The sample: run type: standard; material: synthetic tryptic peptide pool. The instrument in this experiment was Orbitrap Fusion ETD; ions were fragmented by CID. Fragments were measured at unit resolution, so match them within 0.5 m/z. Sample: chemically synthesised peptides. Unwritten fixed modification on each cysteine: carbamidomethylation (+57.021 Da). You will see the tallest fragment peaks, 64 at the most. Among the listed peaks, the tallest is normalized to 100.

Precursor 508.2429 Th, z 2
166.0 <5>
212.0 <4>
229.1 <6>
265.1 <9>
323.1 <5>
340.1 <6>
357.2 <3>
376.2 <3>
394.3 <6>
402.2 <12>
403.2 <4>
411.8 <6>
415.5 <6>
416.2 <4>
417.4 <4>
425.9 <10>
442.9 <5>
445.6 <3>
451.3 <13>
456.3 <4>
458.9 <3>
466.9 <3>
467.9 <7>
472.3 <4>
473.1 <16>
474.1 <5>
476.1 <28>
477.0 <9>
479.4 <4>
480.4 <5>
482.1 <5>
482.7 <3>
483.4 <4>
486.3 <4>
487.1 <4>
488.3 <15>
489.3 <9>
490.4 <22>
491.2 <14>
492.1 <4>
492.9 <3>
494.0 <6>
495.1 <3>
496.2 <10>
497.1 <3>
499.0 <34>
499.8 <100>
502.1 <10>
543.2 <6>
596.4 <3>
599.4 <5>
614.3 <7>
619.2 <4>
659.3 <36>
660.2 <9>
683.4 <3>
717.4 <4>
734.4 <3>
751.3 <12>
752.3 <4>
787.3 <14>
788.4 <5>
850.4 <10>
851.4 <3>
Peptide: NNKWAHVM[Oxidation]
Confidence: 99%
Chemical formula: C44H66N14O12S
Matched intensity: 41%
Neutral mass: 1014.471 Da
Residues the ladder does not order: none
Peak identities: 166.0 = y1, 265.1 = y2, 402.2 = y3, 473.1 = y4, 659.3 = y5, 787.3 = y6, 451.3 = y7^2+, 229.1 = b2, 357.2 = b3, 543.2 = b4, 614.3 = b5, 751.3 = b6, 850.4 = b7, 425.9 = b7^2+, 212.0 = b2-17, 340.1 = b3-17, 596.4 = b5-18, 734.4 = b6-17, 499.0 = prec-18^2+, 403.2 = y3 isotope, 474.1 = y4 isotope, 660.2 = y5 isotope, 752.3 = b6 isotope, 788.4 = y6 isotope, 851.4 = b7 isotope